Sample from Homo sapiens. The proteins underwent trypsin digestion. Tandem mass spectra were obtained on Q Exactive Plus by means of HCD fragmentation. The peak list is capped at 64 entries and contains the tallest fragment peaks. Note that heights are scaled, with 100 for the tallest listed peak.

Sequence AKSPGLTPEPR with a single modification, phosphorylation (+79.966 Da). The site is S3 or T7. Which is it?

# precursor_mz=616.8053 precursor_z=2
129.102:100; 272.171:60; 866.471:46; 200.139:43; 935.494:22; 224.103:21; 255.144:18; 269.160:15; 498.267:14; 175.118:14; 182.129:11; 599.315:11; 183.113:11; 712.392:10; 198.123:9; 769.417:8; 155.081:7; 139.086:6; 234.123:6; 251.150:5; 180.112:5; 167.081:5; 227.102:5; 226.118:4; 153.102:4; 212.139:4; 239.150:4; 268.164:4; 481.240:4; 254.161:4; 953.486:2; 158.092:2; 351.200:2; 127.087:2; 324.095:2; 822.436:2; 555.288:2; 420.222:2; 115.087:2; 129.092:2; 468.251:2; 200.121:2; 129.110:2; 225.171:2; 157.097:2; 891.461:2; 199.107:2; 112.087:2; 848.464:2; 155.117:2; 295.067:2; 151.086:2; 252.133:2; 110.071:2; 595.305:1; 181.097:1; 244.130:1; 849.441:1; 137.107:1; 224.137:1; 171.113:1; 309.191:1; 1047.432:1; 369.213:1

When tested against y5 at 599.315, y6 at 712.392 and y8 at 866.471, the placement at S3 holds and the placement at T7 does not. The modified residue is S3: AKS(ph)PGLTPEPR.

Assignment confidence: 99%
Assignments: 112.09 (immonium R-17) | 127.09 (internal-PG-28) | 155.08 (internal-PG) | 158.09 (y1-17) | 171.11 (internal-GL) | 175.12 (y1) | 181.10 (internal-TP-18) | 182.13 (b2-18) | 183.11 (b2-17) | 199.11 (internal-TP) | 200.14 (b2) | 227.10 (internal-PE) | 254.16 (y2-18) | 255.14 (y2-17) | 268.16 (internal-PGL) | 269.16 (b3-98) | 272.17 (y2) | 369.21 (internal-PGLT) | 468.25 (y9-98(2+)) | 481.24 (y4-17) | 498.27 (y4) | 595.31 (internal-PGLTPE) | 599.32 (y5) | 712.39 (y6) | 769.42 (y7) | 848.46 (y8-18) | 849.44 (y8-17) | 866.47 (y8) | 935.49 (y9-98)